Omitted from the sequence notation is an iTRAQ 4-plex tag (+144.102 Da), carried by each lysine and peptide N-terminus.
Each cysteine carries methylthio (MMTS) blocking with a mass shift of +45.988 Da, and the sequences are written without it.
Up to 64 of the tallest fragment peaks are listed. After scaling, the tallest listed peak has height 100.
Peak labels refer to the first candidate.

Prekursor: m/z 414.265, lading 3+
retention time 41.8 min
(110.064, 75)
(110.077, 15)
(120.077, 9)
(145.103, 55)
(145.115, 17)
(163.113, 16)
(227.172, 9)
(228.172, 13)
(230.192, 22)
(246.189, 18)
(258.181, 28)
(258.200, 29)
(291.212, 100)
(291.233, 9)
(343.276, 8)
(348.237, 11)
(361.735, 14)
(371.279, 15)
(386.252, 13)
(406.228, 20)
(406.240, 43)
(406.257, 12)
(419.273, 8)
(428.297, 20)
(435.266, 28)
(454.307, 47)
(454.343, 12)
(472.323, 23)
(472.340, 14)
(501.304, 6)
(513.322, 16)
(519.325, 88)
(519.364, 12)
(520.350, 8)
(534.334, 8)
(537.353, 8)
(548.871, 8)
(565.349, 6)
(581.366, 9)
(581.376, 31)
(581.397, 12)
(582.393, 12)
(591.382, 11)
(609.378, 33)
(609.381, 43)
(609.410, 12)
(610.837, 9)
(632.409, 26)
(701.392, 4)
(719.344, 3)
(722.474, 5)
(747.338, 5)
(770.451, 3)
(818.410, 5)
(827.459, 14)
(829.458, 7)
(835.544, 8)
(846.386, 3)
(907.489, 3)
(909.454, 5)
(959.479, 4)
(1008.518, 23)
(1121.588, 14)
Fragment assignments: {"291.21": "y1 +K", "406.24": "y2 +D", "519.33": "y3 +L", "632.41": "y4 +I", "371.28": "b2 +LI", "472.32": "b3 +T", "609.38": "b4 +H", "722.47": "b5 +I", "361.74": "b5++", "835.54": "b6 +L", "454.31": "b3-H2O", "591.38": "b4-H2O", "343.28": "a2"}
Putative peptide: LITHILDK
Estimated probability: 0.99
Mods: only the fixed ones | Matched intensity: 37% | Cleavages seen: 6 of 7 | Measured neutral mass: 1239.773 Da

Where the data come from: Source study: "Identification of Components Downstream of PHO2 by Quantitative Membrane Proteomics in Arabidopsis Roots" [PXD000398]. This sample is of Arabidopsis thaliana origin. Sample conditions: material: root; fraction: SCX fraction 48. Proteolysis was carried out with trypsin. Mass spectrometer used: TripleTOF 5600.